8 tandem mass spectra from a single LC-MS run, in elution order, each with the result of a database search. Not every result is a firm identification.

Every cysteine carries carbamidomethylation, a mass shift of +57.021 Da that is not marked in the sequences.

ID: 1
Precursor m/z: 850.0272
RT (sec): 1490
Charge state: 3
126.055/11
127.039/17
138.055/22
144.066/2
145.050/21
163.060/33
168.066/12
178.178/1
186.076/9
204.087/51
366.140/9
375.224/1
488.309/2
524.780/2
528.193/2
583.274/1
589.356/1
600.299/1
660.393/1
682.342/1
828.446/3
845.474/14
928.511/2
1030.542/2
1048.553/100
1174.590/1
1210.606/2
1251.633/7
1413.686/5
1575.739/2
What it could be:
* AN(HexNAc2Hex8)ATIEVK 90%
Elemental formula: C100H170N12O63 | Cleavages seen: 5 of 7 | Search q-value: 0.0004 | Observed mass: 2547.060 Da | Stretches of unproven order: A1-N2, V7-K8
Assignments:
mz,ion
138.06,oxonium HexNAc fragment
144.07,oxonium HexNAc fragment
168.07,oxonium HexNAc-2H2O
186.08,oxonium HexNAc-H2O
204.09,oxonium HexNAc
366.14,oxonium HexHexNAc
375.22,y3
488.31,y4
524.78,Y1²⁺
528.19,oxonium Hex2HexNAc
583.27,b6-NH3
589.36,y5
600.30,b6
660.39,y6
682.34,b7-NH3
845.47,Y0
1048.55,Y1
1251.63,Y2
1413.69,Y3
1575.74,Y4

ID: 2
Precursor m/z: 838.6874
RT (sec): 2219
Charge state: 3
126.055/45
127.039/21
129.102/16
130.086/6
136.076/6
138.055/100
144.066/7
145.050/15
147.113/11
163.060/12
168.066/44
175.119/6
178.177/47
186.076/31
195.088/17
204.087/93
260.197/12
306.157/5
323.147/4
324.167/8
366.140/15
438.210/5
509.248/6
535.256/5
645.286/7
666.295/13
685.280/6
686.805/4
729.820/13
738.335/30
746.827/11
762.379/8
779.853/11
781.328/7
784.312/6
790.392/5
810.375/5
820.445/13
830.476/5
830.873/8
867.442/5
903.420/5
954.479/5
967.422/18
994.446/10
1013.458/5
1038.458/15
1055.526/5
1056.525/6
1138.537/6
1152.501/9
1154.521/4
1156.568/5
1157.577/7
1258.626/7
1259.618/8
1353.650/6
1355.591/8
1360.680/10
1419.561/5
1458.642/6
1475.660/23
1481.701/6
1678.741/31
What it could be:
* VSHNASVDMCDLK with an N-glycan of about 1038 Da, composition not settled 90%
Observed mass: 2513.040 Da
Assignments:
mz,ion
129.10,y1-H2O
130.09,y1-NH3
138.06,oxonium HexNAc fragment
144.07,oxonium HexNAc fragment
147.11,y1
168.07,oxonium HexNAc-2H2O
186.08,oxonium HexNAc-H2O
204.09,oxonium HexNAc
260.20,y2
306.16,b3-H2O
323.15,internal HNA
324.17,b3
366.14,oxonium HexHexNAc
438.21,b4
509.25,b5
535.26,y4
645.29,y11²⁺
666.30,y5
738.34,Y0²⁺
781.33,y6
810.38,b8
967.42,y8
1038.46,y9
1152.50,y10
1475.66,Y0
1678.74,Y1

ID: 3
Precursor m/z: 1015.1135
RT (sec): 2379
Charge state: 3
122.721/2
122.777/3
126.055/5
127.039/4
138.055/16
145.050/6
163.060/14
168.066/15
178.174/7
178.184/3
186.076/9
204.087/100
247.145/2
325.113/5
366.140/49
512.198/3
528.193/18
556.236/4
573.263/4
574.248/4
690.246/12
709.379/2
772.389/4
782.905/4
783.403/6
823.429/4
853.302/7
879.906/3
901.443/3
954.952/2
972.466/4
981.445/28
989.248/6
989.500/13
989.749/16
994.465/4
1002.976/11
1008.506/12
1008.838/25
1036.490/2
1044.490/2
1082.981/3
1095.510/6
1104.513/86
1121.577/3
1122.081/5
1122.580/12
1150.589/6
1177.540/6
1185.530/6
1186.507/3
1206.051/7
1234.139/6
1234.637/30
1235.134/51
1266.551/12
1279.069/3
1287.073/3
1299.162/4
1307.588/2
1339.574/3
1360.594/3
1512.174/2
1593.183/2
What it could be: unidentified
Observed mass: 3042.319 Da

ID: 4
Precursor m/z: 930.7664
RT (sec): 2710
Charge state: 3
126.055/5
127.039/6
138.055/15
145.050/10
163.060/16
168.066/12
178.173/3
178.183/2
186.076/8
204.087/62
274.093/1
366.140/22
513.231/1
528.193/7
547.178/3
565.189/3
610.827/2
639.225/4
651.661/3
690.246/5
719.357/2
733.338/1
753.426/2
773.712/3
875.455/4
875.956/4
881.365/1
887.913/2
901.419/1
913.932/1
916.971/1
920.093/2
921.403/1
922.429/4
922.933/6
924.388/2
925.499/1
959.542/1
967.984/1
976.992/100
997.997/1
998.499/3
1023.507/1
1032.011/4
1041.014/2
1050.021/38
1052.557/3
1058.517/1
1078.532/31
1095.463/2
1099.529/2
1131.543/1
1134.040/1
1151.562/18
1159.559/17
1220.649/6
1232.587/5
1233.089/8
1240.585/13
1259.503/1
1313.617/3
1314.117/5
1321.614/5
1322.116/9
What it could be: none found
Observed mass: 2789.277 Da

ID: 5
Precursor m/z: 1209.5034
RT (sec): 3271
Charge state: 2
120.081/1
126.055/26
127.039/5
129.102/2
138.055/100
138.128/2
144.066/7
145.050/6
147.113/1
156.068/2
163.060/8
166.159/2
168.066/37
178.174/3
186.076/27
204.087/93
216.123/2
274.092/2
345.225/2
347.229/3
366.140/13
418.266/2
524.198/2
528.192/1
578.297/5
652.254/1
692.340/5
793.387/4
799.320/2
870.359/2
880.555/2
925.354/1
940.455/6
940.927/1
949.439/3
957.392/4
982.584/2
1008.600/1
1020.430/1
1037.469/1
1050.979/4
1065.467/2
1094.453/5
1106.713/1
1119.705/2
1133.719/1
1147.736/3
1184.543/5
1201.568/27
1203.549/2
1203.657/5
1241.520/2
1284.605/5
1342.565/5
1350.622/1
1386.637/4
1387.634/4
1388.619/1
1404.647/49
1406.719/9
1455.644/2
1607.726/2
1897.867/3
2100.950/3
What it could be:
* FN(HexNAc2Hex5)FTNCASLK 90%
Elemental formula: C99H156N16O51S | Cleavages seen: 7 of 9 | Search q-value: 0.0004 | From protein: Plexin-C1 (Plxnc1, Q9QZC2) | Observed mass: 2416.992 Da | Stretches of unproven order: F1-N2, S8-L9
Assignments:
mz,ion
120.08,immonium F
129.10,y1-H2O
138.06,oxonium HexNAc fragment
144.07,oxonium HexNAc fragment
147.11,y1
168.07,oxonium HexNAc-2H2O
186.08,oxonium HexNAc-H2O
204.09,oxonium HexNAc
347.23,y3
366.14,oxonium HexHexNAc
418.27,y4
528.19,oxonium Hex2HexNAc
578.30,y5
692.34,y6
793.39,y7
925.35,b8-NH3
940.46,y8
1201.57,Y0
1404.65,Y1
1607.73,Y2

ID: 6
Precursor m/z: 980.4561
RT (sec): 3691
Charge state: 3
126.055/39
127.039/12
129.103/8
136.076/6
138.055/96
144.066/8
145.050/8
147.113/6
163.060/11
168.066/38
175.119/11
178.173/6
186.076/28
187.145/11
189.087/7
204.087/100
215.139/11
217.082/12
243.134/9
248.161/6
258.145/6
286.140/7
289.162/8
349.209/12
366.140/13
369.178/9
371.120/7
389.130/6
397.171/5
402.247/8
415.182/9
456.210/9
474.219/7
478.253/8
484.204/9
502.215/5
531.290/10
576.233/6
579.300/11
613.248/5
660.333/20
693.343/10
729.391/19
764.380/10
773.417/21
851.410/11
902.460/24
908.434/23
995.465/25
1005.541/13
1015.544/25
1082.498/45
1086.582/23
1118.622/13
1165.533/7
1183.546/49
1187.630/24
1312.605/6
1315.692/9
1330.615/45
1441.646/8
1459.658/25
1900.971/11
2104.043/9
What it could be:
* TLAGENQTALEIEELNR carrying about 1038 Da of N-glycan of unsettled composition 90%
Observed mass: 2938.346 Da
Assignments:
mz,ion
138.06,oxonium HexNAc fragment
144.07,oxonium HexNAc fragment
168.07,oxonium HexNAc-2H2O
175.12,y1
186.08,oxonium HexNAc-H2O
187.15,a2
204.09,oxonium HexNAc
215.14,b2
243.13,internal LE
289.16,y2
366.14,oxonium HexHexNAc
402.25,y3
531.29,y4
660.33,y5
773.42,y6
902.46,y7
1015.54,y8
1086.58,y9
1187.63,y10
1315.69,y11
1900.97,Y0
2104.04,Y1

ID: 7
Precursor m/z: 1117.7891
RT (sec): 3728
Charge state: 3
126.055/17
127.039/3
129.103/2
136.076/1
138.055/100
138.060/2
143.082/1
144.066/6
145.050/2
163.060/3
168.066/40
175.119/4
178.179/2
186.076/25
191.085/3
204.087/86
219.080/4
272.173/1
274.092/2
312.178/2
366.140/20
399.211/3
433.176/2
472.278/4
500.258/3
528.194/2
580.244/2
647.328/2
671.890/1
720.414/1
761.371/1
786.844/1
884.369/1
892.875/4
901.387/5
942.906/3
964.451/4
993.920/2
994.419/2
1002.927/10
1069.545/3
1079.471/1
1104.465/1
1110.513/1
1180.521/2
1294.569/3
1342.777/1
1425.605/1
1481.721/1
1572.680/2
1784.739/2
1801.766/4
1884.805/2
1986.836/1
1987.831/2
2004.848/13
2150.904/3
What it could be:
* SMVDFMNTDNFTSHR, glycosylated (about 1550 Da of glycan, composition uncertain) 90%
Observed mass: 3350.345 Da
Assignments:
mz,ion
138.06,oxonium HexNAc fragment
144.07,oxonium HexNAc fragment
168.07,oxonium HexNAc-2H2O
175.12,y1
186.08,oxonium HexNAc-H2O
191.09,a2
204.09,oxonium HexNAc
219.08,b2
312.18,y2
366.14,oxonium HexHexNAc
399.21,y3
433.18,b4
500.26,y4
528.19,oxonium Hex2HexNAc
580.24,b5
647.33,y5
761.37,y6
901.39,Y0²⁺
1002.93,Y1²⁺
1104.47,Y2²⁺
1801.77,Y0
2004.85,Y1
2150.90,Y1+Fuc

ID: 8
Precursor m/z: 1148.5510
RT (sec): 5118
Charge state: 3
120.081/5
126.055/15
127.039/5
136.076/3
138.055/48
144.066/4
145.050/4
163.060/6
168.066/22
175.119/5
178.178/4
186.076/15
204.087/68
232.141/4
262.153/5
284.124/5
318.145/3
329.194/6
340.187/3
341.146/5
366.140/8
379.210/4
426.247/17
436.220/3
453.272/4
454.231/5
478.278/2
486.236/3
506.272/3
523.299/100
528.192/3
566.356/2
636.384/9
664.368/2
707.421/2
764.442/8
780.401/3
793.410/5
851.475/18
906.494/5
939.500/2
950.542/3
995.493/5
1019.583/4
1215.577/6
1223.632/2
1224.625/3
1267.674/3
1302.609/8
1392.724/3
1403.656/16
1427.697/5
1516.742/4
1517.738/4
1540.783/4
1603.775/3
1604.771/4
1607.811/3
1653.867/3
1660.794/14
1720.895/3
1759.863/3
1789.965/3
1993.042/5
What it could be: no reliable match
Observed mass: 3442.631 Da

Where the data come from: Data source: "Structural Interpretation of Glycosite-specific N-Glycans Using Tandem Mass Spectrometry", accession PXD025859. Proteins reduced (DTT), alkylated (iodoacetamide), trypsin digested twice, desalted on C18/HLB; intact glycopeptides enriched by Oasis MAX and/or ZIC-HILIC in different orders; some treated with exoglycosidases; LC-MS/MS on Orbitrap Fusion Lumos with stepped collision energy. Recorded for this sample: organism: Mus musculus; material: brain; treatment: hexosaminidase. The proteins were cleaved with trypsin. Instrument and fragmentation method: Orbitrap Fusion Lumos, HCD.